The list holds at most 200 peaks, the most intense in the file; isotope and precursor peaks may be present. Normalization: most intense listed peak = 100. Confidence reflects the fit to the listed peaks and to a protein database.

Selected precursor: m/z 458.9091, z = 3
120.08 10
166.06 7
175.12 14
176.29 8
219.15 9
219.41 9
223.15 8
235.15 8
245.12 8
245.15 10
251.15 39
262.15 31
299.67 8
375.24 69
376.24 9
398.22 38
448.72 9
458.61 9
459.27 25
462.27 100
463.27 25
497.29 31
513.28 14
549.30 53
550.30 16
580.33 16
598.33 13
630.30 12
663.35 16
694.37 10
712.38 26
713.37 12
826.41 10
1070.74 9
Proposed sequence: LHFVTNNSSLSR (near certain, 99%)
Mods: none
Molecular formula: C59H95N19O19
Theoretical neutral mass: 1373.7052 Da
Backbone bonds with an ion: 10 of 11
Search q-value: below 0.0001
Protein: Putative hydrolase YutF (yutF, A0A0D8FXI2)
Organism: Ferrimicrobium acidiphilum
Peptide ends: one end was not made by the enzyme
Peak labels: 175.12 y1; 262.15 y2; 375.24 y3; 462.27 y4; 549.30 y5; 663.35 y6; 251.15 b2; 398.22 b3; 497.29 b4; 299.67 b5^2; 712.38 b6; 245.12 y2-NH3; 580.33 b5-H2O; 694.37 b6-H2O; 448.72 b8-NH3^2; 223.15 a2; 120.08 F immonium; 376.24 y3+i; 463.27 y4+i; 550.30 y5+i

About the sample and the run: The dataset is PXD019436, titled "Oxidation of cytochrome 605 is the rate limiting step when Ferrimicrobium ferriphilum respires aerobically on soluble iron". Sample: Ferrimicrobium acidiphilum DSM 19497. Digested with trypsin. Instrument and fragmentation method: Orbitrap Fusion, HCD.